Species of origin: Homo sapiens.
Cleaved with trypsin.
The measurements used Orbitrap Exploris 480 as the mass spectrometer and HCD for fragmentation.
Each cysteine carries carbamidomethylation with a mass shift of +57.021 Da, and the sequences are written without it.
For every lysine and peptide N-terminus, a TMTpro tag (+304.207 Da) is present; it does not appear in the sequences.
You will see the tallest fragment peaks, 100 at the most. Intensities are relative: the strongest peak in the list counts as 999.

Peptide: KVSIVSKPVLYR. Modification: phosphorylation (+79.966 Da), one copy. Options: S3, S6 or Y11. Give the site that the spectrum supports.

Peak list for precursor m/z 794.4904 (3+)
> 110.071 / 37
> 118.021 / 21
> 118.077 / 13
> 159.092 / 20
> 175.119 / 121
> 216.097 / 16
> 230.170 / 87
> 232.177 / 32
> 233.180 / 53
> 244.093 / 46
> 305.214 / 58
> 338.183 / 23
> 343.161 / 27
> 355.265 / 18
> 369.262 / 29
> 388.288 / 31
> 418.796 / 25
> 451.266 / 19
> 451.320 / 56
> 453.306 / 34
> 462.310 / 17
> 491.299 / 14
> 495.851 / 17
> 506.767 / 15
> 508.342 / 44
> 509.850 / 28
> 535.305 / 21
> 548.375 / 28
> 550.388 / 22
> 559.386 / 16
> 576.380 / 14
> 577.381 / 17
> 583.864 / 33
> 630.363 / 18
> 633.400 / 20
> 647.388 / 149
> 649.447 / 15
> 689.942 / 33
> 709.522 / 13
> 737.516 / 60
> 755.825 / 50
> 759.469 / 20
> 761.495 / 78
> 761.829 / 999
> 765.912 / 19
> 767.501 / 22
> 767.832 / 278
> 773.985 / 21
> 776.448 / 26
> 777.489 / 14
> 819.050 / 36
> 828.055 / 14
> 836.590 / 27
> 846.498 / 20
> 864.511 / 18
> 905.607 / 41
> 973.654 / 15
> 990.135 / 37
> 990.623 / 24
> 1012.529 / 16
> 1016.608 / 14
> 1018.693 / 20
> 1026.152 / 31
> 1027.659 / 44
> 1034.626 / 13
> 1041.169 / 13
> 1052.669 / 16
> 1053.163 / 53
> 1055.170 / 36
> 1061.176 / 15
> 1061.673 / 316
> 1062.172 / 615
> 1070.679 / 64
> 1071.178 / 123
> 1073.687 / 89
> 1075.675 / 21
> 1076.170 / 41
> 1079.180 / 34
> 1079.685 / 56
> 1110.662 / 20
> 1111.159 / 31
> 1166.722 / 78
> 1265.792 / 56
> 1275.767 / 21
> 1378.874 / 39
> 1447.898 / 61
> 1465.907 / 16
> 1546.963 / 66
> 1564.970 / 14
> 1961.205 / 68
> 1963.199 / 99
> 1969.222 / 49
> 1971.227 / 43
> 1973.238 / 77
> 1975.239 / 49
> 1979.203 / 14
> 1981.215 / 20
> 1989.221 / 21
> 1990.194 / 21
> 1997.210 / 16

Localized to S3: KVS[+79.9663]IVSKPVLYR. The evidence from y7+ at 1166.722, y8+ at 1265.792 and y9+ at 1378.874 fits S3 and not S6. Judged by y5+ at 647.388, y6+ at 1079.685 and y7+ at 1166.722, the fit is to S3 and not to Y11.

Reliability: confident, 99%
Annotated peaks: y1+ = 175.119, y2+ = 338.183, y3+ = 451.266, y5+ = 647.388, y6+ = 1079.685, y7+ = 1166.722, y7++ = 583.864, y8+ = 1265.792, y8++ = 633.400, y9+ = 1378.874, y9++ = 689.942, b1+ = 737.516, b1++ = 369.262, b2+ = 836.590, b2++ = 418.796, y5-NH3+ = 630.363, y10-H3PO4+ = 1447.898, y11-H3PO4+ = 1546.963, y11-H3PO4++ = 773.985, b3-H3PO4+ = 905.607, b3-H3PO4++ = 453.306, b4-H3PO4+ = 1018.693, b4-H3PO4++ = 509.850, b5-H3PO4++ = 559.386, b7-H3PO4++ = 819.050, b10-H3PO4++ = 973.654, a1+ = 709.522, prec-H3PO4+++ = 761.829, intact tag = 305.214